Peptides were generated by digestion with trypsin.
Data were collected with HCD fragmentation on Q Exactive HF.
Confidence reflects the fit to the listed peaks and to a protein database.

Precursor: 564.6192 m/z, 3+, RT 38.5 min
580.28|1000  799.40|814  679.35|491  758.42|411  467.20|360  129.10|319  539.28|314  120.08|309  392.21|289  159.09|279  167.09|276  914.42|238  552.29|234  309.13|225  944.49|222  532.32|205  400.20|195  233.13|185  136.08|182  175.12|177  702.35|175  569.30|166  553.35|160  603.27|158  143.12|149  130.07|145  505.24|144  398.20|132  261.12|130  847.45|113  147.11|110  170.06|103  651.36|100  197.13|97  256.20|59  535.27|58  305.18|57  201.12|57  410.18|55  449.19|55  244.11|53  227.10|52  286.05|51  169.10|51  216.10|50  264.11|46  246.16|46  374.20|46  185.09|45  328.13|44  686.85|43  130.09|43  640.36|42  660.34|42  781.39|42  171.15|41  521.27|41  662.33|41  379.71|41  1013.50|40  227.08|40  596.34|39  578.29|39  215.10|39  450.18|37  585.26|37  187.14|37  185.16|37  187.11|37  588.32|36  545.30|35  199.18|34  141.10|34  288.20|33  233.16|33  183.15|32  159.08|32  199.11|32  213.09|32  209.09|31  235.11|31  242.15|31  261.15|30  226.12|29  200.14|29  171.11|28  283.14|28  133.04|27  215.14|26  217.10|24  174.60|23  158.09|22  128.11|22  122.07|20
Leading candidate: [Carbamidomethyl]-HNTGLVVDPYFSGTK 70%; or H[Carbamidomethyl]NTGLVVDPYFSGTK 5%
Same sequence; the site is what is uncertain.
Observed mass: 1690.836 Da
Peaks accounted for (top candidate):
| m/z | ion |
|---|---|
| 147.11 | y1 |
| 305.18 | y3 |
| 392.21 | y4 |
| 539.28 | y5 |
| 702.35 | y6 |
| 799.40 | y7 |
| 400.20 | y7(2+) |
| 914.42 | y8 |
| 1013.50 | y9 |
| 309.13 | b2 |
| 410.18 | b3 |
| 467.20 | b4 |
| 580.28 | b5 |
| 679.35 | b6 |
| 129.10 | y1-H2O |
| 130.09 | y1-NH3 |
| 374.20 | y4-H2O |
| 521.27 | y5-H2O |
| 781.39 | y7-H2O |
| 449.19 | b4-H2O |
| 662.33 | b6-NH3 |
| 167.09 | a1 |
| 552.29 | a5 |
| 651.36 | a6 |
| 143.12 | internal GL-CO |
| 171.11 | internal GL |
| 185.09 | internal DP-CO |
| 187.11 | internal VD-CO |
| 213.09 | internal DP |
| 215.10 | internal VD |
| 216.10 | internal NT |
| 217.10 | internal FS-H2O |
| 233.13 | internal PY-CO |
| 235.11 | internal FS |
| 261.12 | internal PY |
| 120.08 | immonium F |
| 136.08 | immonium Y |